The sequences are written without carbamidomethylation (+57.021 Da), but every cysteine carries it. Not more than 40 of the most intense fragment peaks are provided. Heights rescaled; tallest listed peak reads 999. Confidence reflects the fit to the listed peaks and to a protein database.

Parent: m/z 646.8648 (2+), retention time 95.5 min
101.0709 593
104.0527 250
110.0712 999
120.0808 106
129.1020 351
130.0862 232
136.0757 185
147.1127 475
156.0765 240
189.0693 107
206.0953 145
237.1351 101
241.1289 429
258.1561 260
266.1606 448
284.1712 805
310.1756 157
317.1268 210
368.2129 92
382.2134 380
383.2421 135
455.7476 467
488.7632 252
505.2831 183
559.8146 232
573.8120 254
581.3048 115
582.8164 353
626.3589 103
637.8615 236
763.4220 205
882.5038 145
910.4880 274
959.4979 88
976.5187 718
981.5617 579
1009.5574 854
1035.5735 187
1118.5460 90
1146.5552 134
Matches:
1) TRPLSAHFVHK	0.99
Mods: none
Theoretical neutral mass: 1291.7149 Da
Bonds covered: 6 of 10
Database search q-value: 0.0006
Order not fixed by the main ion series: T1-R2, P3-A6
Peak labels:
101.0709 593 unknown
104.0527 250 unknown
110.0712 999 imm. H
120.0808 106 imm. F
129.1020 351 y1-H2O
130.0862 232 y1-NH3
136.0757 185 unknown
147.1127 475 y1
156.0765 240 unknown
189.0693 107 unknown
206.0953 145 unknown
237.1351 101 int. VH
241.1289 429 b2-NH3
258.1561 260 b2
266.1606 448 y2-H2O
284.1712 805 y2
310.1756 157 unknown
317.1268 210 unknown
368.2129 92 unknown
382.2134 380 b7++
383.2421 135 y3
455.7476 467 b8++
488.7632 252 unknown
505.2831 183 b9++
559.8146 232 unknown
573.8120 254 b10++
581.3048 115 unknown
582.8164 353 unknown
626.3589 103 b6
637.8615 236 prec-H2O++
763.4220 205 b7
882.5038 145 unknown
910.4880 274 b8
959.4979 88 unknown
976.5187 718 unknown
981.5617 579 a9
1009.5574 854 b9
1035.5735 187 y9
1118.5460 90 unknown
1146.5552 134 unknown

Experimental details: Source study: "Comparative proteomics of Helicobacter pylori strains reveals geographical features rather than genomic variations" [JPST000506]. Recorded for this sample: organism: Helicobacter pylori. Proteins were digested with trypsin.